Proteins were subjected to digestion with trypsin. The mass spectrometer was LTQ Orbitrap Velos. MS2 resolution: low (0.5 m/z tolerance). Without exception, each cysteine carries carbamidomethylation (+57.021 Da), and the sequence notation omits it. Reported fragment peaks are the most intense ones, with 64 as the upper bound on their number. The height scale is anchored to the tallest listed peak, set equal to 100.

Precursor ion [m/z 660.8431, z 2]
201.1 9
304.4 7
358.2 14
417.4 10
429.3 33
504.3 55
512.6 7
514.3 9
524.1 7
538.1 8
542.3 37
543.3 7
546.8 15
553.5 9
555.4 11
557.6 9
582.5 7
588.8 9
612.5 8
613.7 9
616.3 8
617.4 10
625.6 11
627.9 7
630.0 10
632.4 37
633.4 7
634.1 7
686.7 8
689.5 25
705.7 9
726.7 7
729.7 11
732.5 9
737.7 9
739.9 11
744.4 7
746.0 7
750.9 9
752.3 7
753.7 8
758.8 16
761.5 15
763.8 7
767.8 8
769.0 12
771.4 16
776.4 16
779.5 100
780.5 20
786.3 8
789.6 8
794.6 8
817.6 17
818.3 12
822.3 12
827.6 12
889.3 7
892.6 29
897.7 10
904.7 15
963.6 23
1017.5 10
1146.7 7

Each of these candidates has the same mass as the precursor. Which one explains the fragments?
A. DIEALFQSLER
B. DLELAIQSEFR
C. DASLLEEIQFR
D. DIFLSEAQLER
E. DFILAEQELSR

DIEALFQSLER, candidate A. Matched b and y ions per candidate: 16 for A, 7 for B, 3 for C, 9 for D and 6 for E.

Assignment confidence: 99%
Fragment assignments:
779.5 y6
504.3 y4
632.4 y5
542.3 b5
429.3 b4
892.6 y7
689.5 b6
963.6 y8
780.5 y6+i
817.6 b7
761.5 y6-H2O
546.8 y9²⁺
358.2 b3
417.4 y3
1017.5 b9
201.1 a2
514.3 a5
1146.7 b10
543.3 b5+i
633.4 y5+i
304.4 y2